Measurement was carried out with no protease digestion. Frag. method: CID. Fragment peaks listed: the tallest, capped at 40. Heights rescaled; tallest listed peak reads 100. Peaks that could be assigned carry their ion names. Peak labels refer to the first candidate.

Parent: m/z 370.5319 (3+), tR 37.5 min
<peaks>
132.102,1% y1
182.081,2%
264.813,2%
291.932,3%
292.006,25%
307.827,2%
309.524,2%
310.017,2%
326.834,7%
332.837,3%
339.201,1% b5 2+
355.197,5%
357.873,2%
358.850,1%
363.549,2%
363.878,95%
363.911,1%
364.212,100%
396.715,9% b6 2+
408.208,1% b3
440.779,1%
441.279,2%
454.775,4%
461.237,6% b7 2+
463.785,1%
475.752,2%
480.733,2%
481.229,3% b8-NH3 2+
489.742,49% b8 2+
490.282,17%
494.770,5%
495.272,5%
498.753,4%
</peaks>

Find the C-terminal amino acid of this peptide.
L/I, that is, leucine or isoleucine.

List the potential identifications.
* NRHLRDEGL (confidence 99%)

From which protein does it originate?
Vesicle-associated membrane protein-associated protein A (VAPA, Q9P0L0), residues 193 to 201.